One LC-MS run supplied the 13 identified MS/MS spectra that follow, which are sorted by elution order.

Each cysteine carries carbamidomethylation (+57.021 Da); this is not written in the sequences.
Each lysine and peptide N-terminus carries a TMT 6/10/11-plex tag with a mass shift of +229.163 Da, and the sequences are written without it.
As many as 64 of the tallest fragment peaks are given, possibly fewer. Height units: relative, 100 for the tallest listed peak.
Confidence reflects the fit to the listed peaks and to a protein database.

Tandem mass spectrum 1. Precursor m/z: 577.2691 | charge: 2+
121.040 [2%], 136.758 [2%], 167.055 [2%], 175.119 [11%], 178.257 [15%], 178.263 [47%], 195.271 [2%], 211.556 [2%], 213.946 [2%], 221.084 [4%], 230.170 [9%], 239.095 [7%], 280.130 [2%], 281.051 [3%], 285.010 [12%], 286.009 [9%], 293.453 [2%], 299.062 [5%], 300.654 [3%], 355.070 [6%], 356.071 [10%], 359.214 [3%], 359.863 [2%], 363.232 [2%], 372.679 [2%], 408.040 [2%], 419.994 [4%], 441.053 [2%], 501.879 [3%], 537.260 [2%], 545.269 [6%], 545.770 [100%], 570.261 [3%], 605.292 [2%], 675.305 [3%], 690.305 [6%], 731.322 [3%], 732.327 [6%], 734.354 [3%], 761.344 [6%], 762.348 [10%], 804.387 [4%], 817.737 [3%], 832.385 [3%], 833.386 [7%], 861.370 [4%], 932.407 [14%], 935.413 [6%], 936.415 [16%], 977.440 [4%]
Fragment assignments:
175.119 y_1
230.170 intact tag
359.214 b_1
545.269 p-CH4SO++
690.305 b_5
731.322 y_8-CH4SO
761.344 b_6
804.387 a_7
832.385 b_7
Best match: EGGCGAAM[Oxidation]R, 90%
Calculated monoisotopic mass: 1152.5219 Da | Precursor mass error: +1.5 ppm | Backbone bonds with an ion: 5 of 8

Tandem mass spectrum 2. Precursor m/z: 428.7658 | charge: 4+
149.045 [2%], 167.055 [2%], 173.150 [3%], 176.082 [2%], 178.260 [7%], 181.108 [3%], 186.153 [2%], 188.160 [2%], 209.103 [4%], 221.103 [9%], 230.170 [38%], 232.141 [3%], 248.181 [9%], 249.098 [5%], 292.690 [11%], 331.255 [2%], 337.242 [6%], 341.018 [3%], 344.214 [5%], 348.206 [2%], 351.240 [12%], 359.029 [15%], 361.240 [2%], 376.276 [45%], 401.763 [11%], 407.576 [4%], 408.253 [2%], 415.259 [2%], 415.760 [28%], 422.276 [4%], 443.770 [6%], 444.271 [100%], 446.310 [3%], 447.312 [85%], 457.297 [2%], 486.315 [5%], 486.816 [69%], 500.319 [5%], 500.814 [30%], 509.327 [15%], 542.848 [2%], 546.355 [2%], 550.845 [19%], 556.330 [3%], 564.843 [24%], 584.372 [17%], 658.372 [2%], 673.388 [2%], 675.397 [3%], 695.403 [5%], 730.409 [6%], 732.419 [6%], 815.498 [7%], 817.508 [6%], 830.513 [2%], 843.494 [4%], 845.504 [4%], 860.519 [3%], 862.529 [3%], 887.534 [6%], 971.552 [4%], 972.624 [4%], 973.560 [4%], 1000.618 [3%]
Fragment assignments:
181.108 int. HA-CO
209.103 int. HA
230.170 intact tag
292.690 y_3++
344.214 b_1
348.206 y_4-NH3++
351.240 b_2++
376.276 y_1
415.760 b_3++
444.271 b_4++
447.312 y_2
500.814 b_5++
556.330 b_6-NH3++
564.843 b_6++
584.372 y_3
695.403 y_4-NH3
830.513 b_3
887.534 b_4
972.624 a_5
1000.618 b_5
Best match: NKEGIQHAK, 99%
Calculated monoisotopic mass: 1711.0349 Da | Precursor mass error: -0.5 ppm | Backbone bonds with an ion: 8 of 8

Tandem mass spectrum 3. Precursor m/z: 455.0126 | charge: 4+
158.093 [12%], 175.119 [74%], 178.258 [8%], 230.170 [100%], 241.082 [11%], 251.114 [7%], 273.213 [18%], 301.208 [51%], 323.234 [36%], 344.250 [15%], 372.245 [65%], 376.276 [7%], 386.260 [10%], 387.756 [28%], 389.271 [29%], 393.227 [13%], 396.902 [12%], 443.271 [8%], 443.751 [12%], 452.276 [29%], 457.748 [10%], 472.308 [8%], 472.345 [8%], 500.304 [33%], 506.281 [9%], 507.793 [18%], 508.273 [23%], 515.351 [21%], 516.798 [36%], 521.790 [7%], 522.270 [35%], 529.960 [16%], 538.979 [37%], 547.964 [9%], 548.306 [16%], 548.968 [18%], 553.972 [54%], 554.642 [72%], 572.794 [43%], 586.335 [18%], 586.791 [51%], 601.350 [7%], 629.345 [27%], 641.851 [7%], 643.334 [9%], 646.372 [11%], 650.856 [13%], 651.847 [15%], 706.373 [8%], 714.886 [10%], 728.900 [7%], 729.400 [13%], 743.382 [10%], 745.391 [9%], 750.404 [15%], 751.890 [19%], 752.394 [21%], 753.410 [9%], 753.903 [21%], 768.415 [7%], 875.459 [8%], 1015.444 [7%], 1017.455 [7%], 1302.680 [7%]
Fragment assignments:
158.093 y_1-NH3
175.119 y_1
230.170 intact tag
273.213 a_1
301.208 b_1
323.234 y_3++
344.250 a_2
372.245 b_2
387.756 y_4++
393.227 b_5++
396.902 y_7+++
443.271 y_5-H2O++
452.276 y_5++
457.748 b_6++
472.308 a_3
500.304 b_3
506.281 y_10+++
507.793 y_6-H2O++
515.351 y_2-NH3
516.798 y_6++
522.270 b_7++
548.306 b_10+++
586.335 y_7-NH3++
586.791 b_8++
601.350 a_4
629.345 b_4
643.334 b_9++
650.856 y_8-NH3++
714.886 y_9-NH3++
750.404 y_10-NH3++
768.415 b_5-NH3
Best match: AAQEREEELKR, 99%
Calculated monoisotopic mass: 1816.0209 Da | Precursor mass error: +0.2 ppm | Backbone bonds with an ion: 10 of 10

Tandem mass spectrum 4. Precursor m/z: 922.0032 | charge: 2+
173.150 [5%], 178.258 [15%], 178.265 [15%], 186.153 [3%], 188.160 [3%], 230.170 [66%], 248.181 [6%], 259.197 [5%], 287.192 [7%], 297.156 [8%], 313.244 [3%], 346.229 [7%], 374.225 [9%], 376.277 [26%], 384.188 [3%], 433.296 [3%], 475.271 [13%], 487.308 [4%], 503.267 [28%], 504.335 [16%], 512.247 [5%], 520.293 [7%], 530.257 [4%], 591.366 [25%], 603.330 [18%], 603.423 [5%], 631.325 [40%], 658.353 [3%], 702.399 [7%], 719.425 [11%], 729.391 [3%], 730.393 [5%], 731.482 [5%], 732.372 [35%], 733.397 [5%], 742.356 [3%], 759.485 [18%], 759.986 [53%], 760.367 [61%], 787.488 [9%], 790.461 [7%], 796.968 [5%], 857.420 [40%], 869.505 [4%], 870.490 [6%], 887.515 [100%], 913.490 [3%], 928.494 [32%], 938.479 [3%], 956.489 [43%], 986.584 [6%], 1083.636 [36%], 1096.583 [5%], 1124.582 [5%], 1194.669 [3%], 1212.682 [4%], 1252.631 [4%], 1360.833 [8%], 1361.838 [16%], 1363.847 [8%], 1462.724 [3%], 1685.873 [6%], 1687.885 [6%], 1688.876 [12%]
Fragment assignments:
230.170 intact tag
259.197 a_1
287.192 b_1
297.156 int. PAQ
346.229 a_2
374.225 b_2
376.277 y_1
384.188 int. PAQS
475.271 a_3
487.308 y_2-NH3
503.267 b_3
504.335 y_2
512.247 int. PAQSQ
591.366 y_3
603.330 a_4
631.325 b_4
702.399 y_4-NH3
719.425 y_4
732.372 a_5
742.356 b_5-H2O
760.367 b_5
790.461 y_5
857.420 b_6
869.505 y_6-H2O
870.490 y_6-NH3
887.515 y_6
913.490 p-NH3++
928.494 a_7
938.479 b_7-H2O
956.489 b_7
986.584 y_7
1083.636 y_8
1096.583 a_9
1124.582 b_9
1194.669 y_9-H2O
1212.682 y_9
1252.631 b_10
Best match: GSEQEPVPAQSQK, 99%
Calculated monoisotopic mass: 1841.9889 Da | Precursor mass error: +1.6 ppm | Backbone bonds with an ion: 12 of 12

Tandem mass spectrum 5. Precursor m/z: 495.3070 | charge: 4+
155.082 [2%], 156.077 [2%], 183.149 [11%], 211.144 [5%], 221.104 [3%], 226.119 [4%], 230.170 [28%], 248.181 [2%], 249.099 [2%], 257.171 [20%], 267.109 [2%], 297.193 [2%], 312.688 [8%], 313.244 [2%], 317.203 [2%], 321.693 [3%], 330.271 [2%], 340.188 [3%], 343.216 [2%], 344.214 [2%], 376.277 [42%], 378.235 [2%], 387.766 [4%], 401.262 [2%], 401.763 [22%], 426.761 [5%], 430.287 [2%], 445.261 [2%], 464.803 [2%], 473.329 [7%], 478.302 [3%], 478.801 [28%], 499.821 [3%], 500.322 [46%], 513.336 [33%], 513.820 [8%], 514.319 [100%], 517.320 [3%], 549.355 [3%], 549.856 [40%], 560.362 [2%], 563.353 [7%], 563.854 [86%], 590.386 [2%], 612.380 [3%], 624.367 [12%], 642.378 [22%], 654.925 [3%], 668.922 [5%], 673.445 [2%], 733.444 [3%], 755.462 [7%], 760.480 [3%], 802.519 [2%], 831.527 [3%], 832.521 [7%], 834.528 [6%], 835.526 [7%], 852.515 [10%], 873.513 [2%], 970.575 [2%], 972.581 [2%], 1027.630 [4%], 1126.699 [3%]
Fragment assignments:
155.082 int. PG
183.149 int. PI-CO
211.144 int. PI
226.119 int. PGA
230.170 intact tag
249.099 int. EH-H2O
257.171 y_2++
267.109 int. EH
312.688 y_3-H2O++
321.693 y_3++
340.188 int. PIE
344.214 b_1
376.277 y_1
378.235 y_4++
401.763 b_3++
426.761 y_5++
445.261 b_2
478.801 b_5++
513.336 y_2
514.319 b_6++
563.854 b_7++
612.380 b_8++
624.367 y_3-H2O
642.378 y_3
668.922 b_9++
733.444 b_10++
755.462 y_4
802.519 b_3
852.515 y_5
1027.630 b_6
1126.699 b_7
Best match: NTKPGAVPIEHK, 99%
Calculated monoisotopic mass: 1977.1980 Da | Precursor mass error: +0.5 ppm | Backbone bonds with an ion: 10 of 11

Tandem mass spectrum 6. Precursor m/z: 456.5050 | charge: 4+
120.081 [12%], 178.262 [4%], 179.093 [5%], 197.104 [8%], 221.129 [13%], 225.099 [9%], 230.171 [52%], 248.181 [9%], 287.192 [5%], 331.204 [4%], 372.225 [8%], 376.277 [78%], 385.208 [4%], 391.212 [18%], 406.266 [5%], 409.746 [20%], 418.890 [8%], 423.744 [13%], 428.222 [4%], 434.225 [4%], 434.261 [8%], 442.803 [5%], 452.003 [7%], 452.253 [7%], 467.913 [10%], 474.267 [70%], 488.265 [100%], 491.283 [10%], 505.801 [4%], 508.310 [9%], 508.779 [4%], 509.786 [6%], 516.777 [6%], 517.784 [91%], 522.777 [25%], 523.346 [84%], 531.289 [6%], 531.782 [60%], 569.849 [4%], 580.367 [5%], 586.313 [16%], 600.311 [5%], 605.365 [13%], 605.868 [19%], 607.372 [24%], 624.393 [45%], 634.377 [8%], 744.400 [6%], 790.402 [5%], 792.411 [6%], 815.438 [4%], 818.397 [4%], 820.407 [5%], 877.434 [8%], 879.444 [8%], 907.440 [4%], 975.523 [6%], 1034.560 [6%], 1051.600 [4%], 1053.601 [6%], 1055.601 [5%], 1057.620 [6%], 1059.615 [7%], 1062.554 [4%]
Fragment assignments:
120.081 imm F
197.104 int. SH-CO
225.099 int. SH
230.171 intact tag
331.204 b_4++
372.225 y_4-H2O++
376.277 y_1
423.744 b_7++
434.225 b_11+++
452.003 p-H2O++++
452.253 p-NH3++++
488.265 b_8++
522.777 b_9-H2O++
523.346 y_2
531.782 b_9++
600.311 b_10++
607.372 y_3-NH3
624.393 y_3
975.523 b_8
1034.560 a_9
1062.554 b_9
Best match: AFGRGGAESHTFK, 99%
Calculated monoisotopic mass: 1821.9892 Da | Precursor mass error: +0.9 ppm | Backbone bonds with an ion: 7 of 12

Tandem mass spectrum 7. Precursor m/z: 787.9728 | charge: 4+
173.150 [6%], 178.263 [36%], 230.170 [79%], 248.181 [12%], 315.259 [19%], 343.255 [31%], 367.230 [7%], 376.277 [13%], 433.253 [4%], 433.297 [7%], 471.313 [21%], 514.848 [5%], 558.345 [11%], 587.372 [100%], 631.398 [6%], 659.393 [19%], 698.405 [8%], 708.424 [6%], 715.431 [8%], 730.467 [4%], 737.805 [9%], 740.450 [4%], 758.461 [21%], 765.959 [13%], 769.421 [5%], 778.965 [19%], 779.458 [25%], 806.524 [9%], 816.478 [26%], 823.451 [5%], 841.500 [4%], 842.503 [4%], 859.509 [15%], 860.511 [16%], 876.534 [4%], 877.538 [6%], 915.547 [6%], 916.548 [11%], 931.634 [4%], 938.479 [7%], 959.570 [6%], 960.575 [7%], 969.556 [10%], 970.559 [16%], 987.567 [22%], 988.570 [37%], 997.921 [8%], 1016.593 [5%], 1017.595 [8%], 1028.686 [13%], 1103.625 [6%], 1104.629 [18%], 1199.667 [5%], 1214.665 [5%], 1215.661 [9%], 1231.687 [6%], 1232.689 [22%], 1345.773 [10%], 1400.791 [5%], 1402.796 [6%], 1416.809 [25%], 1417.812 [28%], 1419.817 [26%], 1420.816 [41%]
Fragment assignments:
230.170 intact tag
367.230 b_1
376.277 y_1
514.848 y_5++
708.424 b_4
737.805 y_12+++
769.421 b_10++
806.524 y_8++
823.451 b_5
931.634 y_4
938.479 b_6
1028.686 y_5
1199.667 b_16-H2O++
Best match: HLLDDDGQGKPEKPPTKK, 90%
Calculated monoisotopic mass: 3147.8630 Da | Precursor mass error: -0.3 ppm | Backbone bonds with an ion: 8 of 17

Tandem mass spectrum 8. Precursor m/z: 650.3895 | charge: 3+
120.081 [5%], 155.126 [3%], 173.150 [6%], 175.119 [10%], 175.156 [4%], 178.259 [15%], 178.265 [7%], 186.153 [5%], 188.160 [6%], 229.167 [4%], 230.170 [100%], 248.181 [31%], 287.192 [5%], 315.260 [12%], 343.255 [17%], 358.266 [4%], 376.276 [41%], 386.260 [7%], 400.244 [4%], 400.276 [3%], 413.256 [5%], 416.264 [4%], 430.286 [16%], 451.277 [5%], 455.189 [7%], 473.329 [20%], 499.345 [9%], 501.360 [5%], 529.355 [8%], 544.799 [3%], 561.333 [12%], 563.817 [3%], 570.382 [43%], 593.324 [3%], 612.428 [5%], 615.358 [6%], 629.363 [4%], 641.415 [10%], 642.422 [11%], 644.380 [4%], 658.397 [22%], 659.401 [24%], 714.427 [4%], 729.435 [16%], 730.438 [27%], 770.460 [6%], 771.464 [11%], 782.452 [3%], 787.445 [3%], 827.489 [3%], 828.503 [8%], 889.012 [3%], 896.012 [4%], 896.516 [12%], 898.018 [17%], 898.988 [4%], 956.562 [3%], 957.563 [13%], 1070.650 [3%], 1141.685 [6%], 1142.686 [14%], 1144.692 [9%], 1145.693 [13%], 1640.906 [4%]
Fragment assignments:
230.170 intact tag
287.192 b_1
358.266 a_2
376.276 y_1
386.260 b_2
499.345 b_3
561.333 y_6++
612.428 b_4
644.380 p-H2O+++
782.452 y_10++
787.445 b_11++
828.503 b_6
Best match: GVLLTDGSEKDK, 99%
Calculated monoisotopic mass: 1948.1449 Da | Precursor mass error: +0.9 ppm | Backbone bonds with an ion: 6 of 11
Likely interfering peptide: LSVEAPPK [z=2] - b_2 430.286, y_2 473.329, b_3 529.355, y_3 570.382, y_4 641.415, b_4 658.397, b_5 729.435, y_5 770.460, y_7 956.562

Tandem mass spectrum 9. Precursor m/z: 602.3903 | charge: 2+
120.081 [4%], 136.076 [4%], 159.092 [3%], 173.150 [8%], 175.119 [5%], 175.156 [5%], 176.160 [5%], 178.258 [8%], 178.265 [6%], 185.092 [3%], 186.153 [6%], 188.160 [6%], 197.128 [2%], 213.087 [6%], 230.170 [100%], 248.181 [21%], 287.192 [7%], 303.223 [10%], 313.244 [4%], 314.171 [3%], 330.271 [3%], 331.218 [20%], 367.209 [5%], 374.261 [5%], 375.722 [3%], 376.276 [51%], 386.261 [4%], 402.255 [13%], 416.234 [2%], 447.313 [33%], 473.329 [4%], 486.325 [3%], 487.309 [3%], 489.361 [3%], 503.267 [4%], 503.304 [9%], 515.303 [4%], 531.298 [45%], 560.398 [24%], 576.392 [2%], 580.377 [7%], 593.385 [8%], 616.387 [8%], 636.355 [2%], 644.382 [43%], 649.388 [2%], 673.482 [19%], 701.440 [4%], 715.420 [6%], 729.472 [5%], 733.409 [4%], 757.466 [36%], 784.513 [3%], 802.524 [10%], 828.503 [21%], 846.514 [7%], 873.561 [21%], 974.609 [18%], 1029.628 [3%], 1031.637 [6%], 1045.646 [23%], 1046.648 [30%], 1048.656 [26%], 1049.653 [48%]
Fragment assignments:
230.170 intact tag
303.223 a_1
314.171 int. AEL
331.218 b_1
374.261 a_2
376.276 y_1
402.255 b_2
447.313 y_2
503.304 a_3
531.298 b_3
560.398 y_3
593.385 p-H2O++
616.387 a_4
644.382 b_4
673.482 y_4
729.472 a_5
757.466 b_5
784.513 y_5-H2O
802.524 y_5
828.503 b_6
873.561 y_6
Best match: TAELLAK, 90%; alternatively TAEILAK, 5%
The I/L forms fit the peaks equally well.
Calculated monoisotopic mass: 1202.7640 Da | Precursor mass error: +1.7 ppm | Backbone bonds with an ion: 6 of 6

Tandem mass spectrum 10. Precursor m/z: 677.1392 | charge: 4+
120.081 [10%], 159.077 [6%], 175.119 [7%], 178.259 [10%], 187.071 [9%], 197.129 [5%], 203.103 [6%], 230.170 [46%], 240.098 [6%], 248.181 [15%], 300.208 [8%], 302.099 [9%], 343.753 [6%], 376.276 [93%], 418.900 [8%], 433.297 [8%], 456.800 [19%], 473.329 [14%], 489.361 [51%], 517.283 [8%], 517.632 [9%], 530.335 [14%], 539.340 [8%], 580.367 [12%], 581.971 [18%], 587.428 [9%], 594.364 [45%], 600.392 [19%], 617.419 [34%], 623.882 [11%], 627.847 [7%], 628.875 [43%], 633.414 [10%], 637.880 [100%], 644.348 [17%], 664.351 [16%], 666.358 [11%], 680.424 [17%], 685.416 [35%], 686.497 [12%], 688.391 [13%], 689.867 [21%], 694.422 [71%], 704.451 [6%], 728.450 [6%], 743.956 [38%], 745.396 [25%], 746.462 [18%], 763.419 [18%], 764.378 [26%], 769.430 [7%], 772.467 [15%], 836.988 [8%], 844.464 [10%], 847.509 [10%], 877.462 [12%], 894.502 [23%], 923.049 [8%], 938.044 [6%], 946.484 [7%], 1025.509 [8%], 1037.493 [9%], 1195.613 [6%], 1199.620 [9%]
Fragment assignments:
120.081 imm F
159.077 int. GE-CO
187.071 int. GE
197.129 int. VP
230.170 intact tag
302.099 int. GED
343.753 b_2++
376.276 y_1
456.800 b_4++
489.361 y_2
530.335 b_5++
587.428 b_1
594.364 b_6++
600.392 y_3-NH3
617.419 y_3
628.875 b_7-H2O++
637.880 b_7++
685.416 b_8-H2O++
686.497 b_2
694.422 b_8++
728.450 y_4-H2O
743.956 b_9++
746.462 y_4
772.467 b_10++
836.988 b_11++
847.509 y_5
894.502 b_12++
Best match: KVPEFQSLVGEDATEQLK, 99%
Calculated monoisotopic mass: 2704.5256 Da | Precursor mass error: +0.8 ppm | Backbone bonds with an ion: 16 of 17

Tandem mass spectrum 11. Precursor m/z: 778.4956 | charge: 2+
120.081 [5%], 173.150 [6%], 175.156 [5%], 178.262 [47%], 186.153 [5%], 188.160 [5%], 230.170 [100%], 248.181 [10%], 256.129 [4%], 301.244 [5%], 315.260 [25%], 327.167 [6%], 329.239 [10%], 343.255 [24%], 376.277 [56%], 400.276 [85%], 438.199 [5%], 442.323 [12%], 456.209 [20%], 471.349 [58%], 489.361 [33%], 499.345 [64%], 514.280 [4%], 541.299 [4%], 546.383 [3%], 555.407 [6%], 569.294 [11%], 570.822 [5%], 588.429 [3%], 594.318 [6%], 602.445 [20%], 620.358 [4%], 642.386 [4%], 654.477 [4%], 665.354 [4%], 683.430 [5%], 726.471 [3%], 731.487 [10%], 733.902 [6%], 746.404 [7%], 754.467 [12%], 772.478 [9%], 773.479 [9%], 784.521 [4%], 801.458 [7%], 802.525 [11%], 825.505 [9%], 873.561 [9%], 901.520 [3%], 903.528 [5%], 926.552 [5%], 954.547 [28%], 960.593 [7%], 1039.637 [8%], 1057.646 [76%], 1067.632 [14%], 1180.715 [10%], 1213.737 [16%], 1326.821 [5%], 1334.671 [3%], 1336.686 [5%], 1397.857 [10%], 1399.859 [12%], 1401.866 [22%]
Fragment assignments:
230.170 intact tag
256.129 int. PSA
315.260 a_1
327.167 int. PSAA
343.255 b_1
376.277 y_1
400.276 b_2
456.209 int. PSAAE
471.349 a_3
489.361 y_2
499.345 b_3
569.294 int. PSAAEI
602.445 y_3
683.430 b_5
726.471 a_6
731.487 y_4
754.467 b_6
784.521 y_5-H2O
802.525 y_5
825.505 b_7
873.561 y_6
926.552 a_8
954.547 b_8
960.593 y_7
1039.637 y_8-H2O
1057.646 y_8
1067.632 b_9
1180.715 b_10
1213.737 y_10
Best match: IGVPSAAEIIK, 99%
Calculated monoisotopic mass: 1554.9751 Da | Precursor mass error: +1.0 ppm | Backbone bonds with an ion: 10 of 10
Likely interfering peptide: VLIVEPEGIK [z=2] - b_2 442.323, y_3 546.383, b_3 555.407, b_4 654.477, y_5 772.478, y_6 901.520

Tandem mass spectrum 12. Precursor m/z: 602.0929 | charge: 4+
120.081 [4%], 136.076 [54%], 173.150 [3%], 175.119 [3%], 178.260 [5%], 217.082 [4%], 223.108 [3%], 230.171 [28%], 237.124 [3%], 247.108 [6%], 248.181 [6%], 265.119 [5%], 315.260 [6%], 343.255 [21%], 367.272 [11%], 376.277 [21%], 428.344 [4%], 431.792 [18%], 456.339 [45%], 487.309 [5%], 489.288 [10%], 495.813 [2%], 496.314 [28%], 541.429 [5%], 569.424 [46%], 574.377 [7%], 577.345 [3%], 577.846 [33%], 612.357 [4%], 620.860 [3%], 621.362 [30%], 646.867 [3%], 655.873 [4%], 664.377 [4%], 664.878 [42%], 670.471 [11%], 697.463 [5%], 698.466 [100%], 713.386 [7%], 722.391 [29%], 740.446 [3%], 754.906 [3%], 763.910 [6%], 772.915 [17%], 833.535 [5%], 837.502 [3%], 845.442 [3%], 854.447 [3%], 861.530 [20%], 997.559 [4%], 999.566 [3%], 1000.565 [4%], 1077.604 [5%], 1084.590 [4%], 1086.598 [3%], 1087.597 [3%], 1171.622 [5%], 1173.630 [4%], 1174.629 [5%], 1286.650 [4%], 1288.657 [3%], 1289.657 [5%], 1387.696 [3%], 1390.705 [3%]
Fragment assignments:
136.076 imm Y
217.082 int. TD
230.171 intact tag
237.124 int. YT-CO
247.108 int. YT-H2O
265.119 int. YT
315.260 a_1
343.255 b_1
367.272 y_2++
376.277 y_1
428.344 a_2
431.792 y_3++
456.339 b_2
487.309 y_4-H2O++
496.314 y_4++
541.429 a_3
569.424 b_3
577.846 y_5++
612.357 y_6-H2O++
621.362 y_6++
655.873 y_7-H2O++
664.878 y_7++
670.471 a_4
698.466 b_4
713.386 y_8-H2O++
722.391 y_8++
763.910 y_9-H2O++
772.915 y_9++
833.535 a_5
845.442 y_10-H2O++
854.447 y_10++
861.530 b_5
1077.604 b_7
Best match: LLLEYTDSSYEEKK, 99%
Calculated monoisotopic mass: 2404.3346 Da | Precursor mass error: +3.3 ppm | Backbone bonds with an ion: 13 of 13

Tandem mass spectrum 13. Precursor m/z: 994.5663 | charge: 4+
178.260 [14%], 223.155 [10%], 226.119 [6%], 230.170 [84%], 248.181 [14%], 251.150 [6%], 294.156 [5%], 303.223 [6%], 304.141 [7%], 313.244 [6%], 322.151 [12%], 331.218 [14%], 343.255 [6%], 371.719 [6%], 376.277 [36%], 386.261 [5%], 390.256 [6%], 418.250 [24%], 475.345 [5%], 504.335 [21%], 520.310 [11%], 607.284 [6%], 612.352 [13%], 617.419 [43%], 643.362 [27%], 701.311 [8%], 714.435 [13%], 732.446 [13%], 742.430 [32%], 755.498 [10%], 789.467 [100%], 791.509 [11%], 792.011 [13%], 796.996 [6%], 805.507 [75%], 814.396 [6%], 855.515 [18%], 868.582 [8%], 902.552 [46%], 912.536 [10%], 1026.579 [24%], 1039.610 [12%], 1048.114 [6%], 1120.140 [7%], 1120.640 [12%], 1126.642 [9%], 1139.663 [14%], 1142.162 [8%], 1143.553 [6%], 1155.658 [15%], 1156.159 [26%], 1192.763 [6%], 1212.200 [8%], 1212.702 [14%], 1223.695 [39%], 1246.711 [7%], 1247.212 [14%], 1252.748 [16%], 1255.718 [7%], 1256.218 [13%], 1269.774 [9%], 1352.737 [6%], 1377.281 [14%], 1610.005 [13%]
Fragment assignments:
223.155 int. HI-CO
226.119 int. PQ
230.170 intact tag
251.150 int. HI
303.223 a_1
304.141 int. PSH-H2O
322.151 int. PSH
331.218 b_1
376.277 y_1
390.256 a_2
418.250 b_2
504.335 y_2
520.310 y_7++
607.284 int. PSHIGD
612.352 y_9++
617.419 y_3
643.362 b_4
714.435 y_4-H2O
732.446 y_4
742.430 b_5
789.467 y_5
796.996 b_11-NH3++
805.507 b_11++
855.515 b_6
902.552 y_6
912.536 b_7
1026.579 b_8
1039.610 y_7
1048.114 b_16++
1120.140 b_18++
1120.640 b_18++ 13C
1126.642 y_8
1139.663 b_9
1155.658 b_19++
1156.159 b_19++ 13C
1212.200 b_20++
1212.702 b_20++ 13C
1223.695 y_9
1246.711 b_21-H2O++
1247.212 b_21-NH3++
1252.748 b_10
1255.718 b_21++
1256.218 b_21++ 13C
1352.737 y_10
1610.005 b_11
Best match: TSPQVLGNILKPGTTESGALSLEPSHIGDLQK, 99%
Calculated monoisotopic mass: 3974.2297 Da | Precursor mass error: +1.6 ppm | Backbone bonds with an ion: 25 of 31

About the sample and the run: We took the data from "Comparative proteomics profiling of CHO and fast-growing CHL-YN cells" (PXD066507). The origin of the sample is Cricetulus griseus. Sample conditions: tmt channels: CHO-K1-IgG cells, CHL-YN-IgG cells, lung tissue (triplicates); fraction: 12. enzyme=trypsin. Instrument: Orbitrap Fusion Lumos; fragmentation: HCD.